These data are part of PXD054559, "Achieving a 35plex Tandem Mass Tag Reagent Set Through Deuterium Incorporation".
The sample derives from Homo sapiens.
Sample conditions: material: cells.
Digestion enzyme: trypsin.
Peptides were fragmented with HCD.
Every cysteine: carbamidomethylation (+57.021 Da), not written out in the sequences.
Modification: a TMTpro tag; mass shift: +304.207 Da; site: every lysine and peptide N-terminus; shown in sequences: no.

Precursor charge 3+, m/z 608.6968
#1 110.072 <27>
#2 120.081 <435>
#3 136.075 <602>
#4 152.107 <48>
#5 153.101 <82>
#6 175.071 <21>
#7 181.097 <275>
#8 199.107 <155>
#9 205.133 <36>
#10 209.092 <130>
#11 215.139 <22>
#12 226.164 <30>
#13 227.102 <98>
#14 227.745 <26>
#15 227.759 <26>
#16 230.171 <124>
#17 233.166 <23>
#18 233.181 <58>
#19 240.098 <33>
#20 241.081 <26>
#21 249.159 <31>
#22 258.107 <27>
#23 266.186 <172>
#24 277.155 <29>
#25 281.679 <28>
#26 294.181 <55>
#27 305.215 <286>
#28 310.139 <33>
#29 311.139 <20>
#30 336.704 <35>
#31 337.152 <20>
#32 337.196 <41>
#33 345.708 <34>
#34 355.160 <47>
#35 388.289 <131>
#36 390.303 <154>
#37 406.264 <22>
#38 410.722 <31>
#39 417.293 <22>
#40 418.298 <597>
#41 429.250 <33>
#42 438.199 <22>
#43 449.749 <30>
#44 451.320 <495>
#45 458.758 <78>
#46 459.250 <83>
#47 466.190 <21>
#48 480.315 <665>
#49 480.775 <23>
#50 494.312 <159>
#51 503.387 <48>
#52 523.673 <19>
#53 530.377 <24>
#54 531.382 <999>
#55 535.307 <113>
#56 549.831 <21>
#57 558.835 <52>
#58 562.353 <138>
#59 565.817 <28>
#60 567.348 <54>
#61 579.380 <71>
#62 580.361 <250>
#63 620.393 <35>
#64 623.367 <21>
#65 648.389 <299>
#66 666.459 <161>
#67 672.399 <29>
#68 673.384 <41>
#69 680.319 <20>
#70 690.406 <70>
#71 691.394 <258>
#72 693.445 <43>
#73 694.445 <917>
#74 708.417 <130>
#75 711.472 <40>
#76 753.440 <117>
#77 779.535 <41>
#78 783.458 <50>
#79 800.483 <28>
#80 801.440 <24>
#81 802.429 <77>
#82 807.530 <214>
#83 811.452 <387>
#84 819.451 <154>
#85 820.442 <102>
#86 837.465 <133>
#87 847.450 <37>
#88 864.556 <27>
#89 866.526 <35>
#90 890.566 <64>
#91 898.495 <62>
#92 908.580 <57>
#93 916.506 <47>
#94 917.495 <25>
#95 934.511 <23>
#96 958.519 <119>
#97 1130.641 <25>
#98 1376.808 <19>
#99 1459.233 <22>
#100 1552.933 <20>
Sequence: no confident match